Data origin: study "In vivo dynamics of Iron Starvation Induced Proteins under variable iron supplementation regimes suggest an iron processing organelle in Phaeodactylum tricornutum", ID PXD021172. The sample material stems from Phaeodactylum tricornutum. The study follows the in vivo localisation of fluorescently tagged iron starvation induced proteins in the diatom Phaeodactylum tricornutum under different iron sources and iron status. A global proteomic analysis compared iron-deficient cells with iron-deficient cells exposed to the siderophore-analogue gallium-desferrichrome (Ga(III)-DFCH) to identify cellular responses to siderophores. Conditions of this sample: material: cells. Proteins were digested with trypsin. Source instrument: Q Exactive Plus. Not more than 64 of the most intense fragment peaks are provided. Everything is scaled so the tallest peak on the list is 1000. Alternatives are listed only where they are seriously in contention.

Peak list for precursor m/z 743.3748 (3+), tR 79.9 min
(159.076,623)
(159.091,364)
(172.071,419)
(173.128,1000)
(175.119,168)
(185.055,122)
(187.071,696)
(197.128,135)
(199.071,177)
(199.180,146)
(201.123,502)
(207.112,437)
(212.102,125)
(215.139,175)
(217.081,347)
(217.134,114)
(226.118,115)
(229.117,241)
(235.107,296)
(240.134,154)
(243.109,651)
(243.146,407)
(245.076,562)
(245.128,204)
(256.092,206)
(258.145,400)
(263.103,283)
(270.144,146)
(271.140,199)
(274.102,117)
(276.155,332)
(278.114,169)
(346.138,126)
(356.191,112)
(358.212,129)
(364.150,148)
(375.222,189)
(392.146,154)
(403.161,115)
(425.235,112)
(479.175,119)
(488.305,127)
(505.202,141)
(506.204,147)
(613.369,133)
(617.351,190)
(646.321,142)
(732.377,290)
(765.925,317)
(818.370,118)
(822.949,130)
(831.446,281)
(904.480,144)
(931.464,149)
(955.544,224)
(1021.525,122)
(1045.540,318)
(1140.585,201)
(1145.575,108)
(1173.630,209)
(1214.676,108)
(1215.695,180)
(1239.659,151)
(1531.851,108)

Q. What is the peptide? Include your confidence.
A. GESFYNPFLKDVVDELVEK 0.99

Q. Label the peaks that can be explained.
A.
276.155: y2
375.222: y3
488.305: y4
617.351: y5
732.377: y6
831.446: y7
1045.540: y9
1173.630: y10
765.925: y13++
822.949: y14++
904.480: y15++
1021.525: y17++
187.071: b2
274.102: b3
258.145: y2-H2O
256.092: b3-H2O
403.161: b4-H2O
159.076: a2
346.138: ESF-H2O internal
358.212: PFL internal
364.150: ESF internal

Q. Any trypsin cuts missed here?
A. Uncut after K10; total 1.